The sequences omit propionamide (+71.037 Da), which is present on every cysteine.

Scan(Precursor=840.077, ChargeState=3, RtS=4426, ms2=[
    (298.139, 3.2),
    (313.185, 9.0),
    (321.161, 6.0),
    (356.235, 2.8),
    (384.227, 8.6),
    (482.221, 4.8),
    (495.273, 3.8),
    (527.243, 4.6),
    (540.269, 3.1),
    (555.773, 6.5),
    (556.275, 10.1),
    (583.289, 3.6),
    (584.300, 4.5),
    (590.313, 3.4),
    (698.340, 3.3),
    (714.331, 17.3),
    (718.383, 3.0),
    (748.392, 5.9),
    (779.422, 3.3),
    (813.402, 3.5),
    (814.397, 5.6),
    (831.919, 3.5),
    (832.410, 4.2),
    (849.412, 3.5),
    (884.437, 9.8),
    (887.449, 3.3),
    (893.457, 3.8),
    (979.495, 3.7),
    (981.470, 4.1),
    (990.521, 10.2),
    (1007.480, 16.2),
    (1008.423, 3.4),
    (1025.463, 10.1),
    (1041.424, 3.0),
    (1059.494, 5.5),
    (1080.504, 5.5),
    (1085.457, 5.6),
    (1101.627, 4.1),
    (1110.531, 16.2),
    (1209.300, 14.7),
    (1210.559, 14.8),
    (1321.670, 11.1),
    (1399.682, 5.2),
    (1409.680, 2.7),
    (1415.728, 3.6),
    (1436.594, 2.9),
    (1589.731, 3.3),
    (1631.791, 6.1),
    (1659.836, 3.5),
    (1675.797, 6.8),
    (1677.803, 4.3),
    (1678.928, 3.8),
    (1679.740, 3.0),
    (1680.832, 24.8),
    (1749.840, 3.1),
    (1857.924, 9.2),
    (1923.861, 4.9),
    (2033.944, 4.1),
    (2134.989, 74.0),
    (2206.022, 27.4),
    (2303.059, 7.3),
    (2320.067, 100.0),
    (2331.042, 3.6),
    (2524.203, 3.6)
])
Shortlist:
1. VVNAPIFHVNSDDPEAVMYVCK	probable
Elemental formula: C112H172N28O34S2
Calculated mass: 2517.2032 Da
Explained intensity: 52%
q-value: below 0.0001
Protein: 2-oxoglutarate dehydrogenase complex component E1 (OGDH, Q02218)
Location: 467-488
Interpreted peaks:
321.161 → y2 +CK
583.289 → y4 +YV
714.331 → y5 +M
813.402 → y6 +V
884.437 → y7 +A
1110.531 → y9 +PE
555.773 → y9(2+)
2134.989 → y18
2206.022 → y19 +A
2320.067 → y20 +N
313.185 → b3 +VVN
384.227 → b4 +A
1059.494 → y18-NH3(2+)
2303.059 → y20-NH3
298.139 → int. PEA
495.273 → int. PIFH

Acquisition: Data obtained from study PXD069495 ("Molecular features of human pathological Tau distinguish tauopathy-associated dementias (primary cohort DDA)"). The material is from Homo sapiens. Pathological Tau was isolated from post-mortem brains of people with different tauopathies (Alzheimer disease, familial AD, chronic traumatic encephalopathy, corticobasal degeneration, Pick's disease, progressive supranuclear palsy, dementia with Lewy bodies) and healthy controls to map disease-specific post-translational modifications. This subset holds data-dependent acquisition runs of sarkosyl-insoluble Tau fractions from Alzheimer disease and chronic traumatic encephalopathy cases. Recorded for this sample: material: cerebral cortex; clinical group: chronic traumatic encephalopathy; extract: sarkosyl-insoluble fraction. Protease used: trypsin. The mass spectrometer used for acquisition was timsTOF Pro.